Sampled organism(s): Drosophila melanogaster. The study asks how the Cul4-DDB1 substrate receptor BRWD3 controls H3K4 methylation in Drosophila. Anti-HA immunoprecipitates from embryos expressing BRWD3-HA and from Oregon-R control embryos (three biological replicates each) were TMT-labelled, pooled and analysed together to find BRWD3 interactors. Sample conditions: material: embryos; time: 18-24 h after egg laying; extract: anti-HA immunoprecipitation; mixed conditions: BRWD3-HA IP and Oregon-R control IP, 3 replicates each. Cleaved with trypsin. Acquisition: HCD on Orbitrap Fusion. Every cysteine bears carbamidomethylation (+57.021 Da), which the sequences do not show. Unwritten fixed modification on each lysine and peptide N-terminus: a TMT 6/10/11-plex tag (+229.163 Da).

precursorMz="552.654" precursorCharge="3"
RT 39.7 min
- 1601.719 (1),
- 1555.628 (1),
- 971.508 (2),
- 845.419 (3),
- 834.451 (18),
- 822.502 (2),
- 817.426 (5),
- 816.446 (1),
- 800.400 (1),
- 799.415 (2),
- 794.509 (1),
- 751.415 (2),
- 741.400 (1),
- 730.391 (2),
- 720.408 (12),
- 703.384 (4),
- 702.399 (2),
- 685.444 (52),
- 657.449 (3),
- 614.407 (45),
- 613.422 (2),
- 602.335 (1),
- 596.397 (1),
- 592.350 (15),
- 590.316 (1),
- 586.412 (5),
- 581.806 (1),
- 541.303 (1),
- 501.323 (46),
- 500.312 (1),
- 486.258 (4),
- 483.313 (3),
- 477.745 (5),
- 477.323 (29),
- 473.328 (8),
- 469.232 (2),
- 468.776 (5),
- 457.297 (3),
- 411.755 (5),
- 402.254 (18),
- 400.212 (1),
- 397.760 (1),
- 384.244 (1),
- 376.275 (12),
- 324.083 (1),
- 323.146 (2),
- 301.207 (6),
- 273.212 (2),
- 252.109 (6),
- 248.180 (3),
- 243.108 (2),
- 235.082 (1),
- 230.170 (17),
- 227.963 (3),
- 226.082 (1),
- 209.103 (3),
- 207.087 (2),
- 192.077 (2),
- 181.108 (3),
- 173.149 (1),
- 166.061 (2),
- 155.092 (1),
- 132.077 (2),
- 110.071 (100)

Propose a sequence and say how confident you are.
ATVIAHNQDTK
ID confidence: confident, 99%

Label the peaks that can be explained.
| m/z | ion |
|---|---|
| 110.071 | H immonium |
| 181.108 | AH-28 internal |
| 209.103 | AH internal |
| 230.170 | cleaved tag |
| 243.108 | NQ internal |
| 252.109 | HN internal |
| 273.212 | a1 |
| 301.207 | b1 |
| 323.146 | AHN internal |
| 376.275 | y1 |
| 384.244 | b2-18 |
| 402.254 | b2 |
| 411.755 | b6^2 |
| 468.776 | b7^2 |
| 473.328 | a3 |
| 477.323 | y2 |
| 477.745 | y6-17^2 |
| 483.313 | b3-18 |
| 486.258 | y6^2 |
| 501.323 | b3 |
| 581.806 | b9-17^2 |
| 586.412 | a4 |
| 590.316 | b9^2 |
| 592.350 | y3 |
| 596.397 | b4-18 |
| 614.407 | b4 |
| 657.449 | a5 |
| 685.444 | b5 |
| 702.399 | y4-18 |
| 703.384 | y4-17 |
| 720.408 | y4 |
| 794.509 | a6 |
| 816.446 | y5-18 |
| 817.426 | y5-17 |
| 822.502 | b6 |
| 834.451 | y5 |
| 971.508 | y6 |

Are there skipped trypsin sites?
None present.